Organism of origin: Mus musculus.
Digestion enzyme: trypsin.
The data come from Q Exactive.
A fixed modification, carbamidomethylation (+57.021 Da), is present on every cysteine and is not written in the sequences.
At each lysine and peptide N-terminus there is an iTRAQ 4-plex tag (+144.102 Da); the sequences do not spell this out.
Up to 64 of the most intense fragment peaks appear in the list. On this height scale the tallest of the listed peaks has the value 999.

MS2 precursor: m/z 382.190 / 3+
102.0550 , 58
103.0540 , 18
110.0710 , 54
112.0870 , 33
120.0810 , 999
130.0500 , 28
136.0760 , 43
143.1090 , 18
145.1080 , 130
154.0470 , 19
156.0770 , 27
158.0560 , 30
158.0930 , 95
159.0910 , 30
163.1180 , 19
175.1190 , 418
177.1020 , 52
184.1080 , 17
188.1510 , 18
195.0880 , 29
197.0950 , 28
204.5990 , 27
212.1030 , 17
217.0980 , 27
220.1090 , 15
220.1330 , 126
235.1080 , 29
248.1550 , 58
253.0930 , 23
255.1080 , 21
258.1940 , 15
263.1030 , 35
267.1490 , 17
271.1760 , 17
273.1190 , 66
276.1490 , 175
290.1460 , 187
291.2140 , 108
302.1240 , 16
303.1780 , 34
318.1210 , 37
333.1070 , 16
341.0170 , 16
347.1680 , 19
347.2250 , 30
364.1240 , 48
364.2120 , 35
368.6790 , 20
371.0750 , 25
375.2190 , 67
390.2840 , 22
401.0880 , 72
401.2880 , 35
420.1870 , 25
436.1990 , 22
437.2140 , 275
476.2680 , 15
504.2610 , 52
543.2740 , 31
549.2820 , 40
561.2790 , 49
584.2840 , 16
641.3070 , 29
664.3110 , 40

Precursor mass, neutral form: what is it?
First m/z − 1.00728, then × 3: 1143.548 Da.

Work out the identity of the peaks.
175.12 (y_1 +R); 290.15 (y_2 +D); 437.21 (y_3 +F); 584.28 (y_4 +F); 641.31 (y_5 +G); 276.15 (b_1 +M); 375.22 (b_2 +V); 504.26 (b_3 +E); 561.28 (b_4 +G); 158.09 (y_1-NH3); 273.12 (y_2-NH3); 420.19 (y_3-NH3); 543.27 (b_4-H2O); 248.16 (a_1); 347.23 (a_2); 476.27 (a_3); 235.11 (int(FD-CO)); 263.10 (int(FD)); 102.06 (imm. E); 112.09 (imm. R-NH3); 120.08 (imm. F); 145.11 (intact tag)

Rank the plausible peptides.
MVEGFFDR
Assignment confidence: 99%

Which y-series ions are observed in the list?
y1, y2, y3, y4 and y5.

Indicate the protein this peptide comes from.
Glutamate dehydrogenase 1, mitochondrial (Glud1, P26443), residues 69 to 76.

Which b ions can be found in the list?
b1, b2, b3 and b4.

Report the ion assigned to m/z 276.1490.
The signal at m/z 276.1490 corresponds to b_1, namely the first residue (M), charge 1+.